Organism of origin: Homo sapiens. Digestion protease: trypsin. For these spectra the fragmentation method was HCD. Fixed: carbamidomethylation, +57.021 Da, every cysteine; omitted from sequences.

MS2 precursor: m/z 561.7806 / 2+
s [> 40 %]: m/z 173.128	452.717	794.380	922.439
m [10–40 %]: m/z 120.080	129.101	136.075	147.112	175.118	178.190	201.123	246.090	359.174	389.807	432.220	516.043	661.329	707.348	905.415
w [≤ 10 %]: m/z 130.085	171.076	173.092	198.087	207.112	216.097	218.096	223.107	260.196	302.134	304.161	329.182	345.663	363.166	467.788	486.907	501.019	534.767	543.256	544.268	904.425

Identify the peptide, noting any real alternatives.
SLQSFQQER - 0.99

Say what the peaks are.
y1 175.12; y2 304.16; y3 432.22; y5 707.35; y6 794.38; y7 922.44; b2 201.12; b3 329.18; y4-NH3 543.26; y5-NH3^2 345.66; y7-H2O 904.43; y7-NH3 905.42; y7-H2O^2 452.72; a2 173.13; internal-QS-H2O 198.09; internal-QS 216.10; internal-QSF 363.17; immonium F 120.08

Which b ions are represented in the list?
b2 and b3.

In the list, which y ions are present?
y1, y2, y3, y5, y6 and y7.

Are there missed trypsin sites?
Count: 0.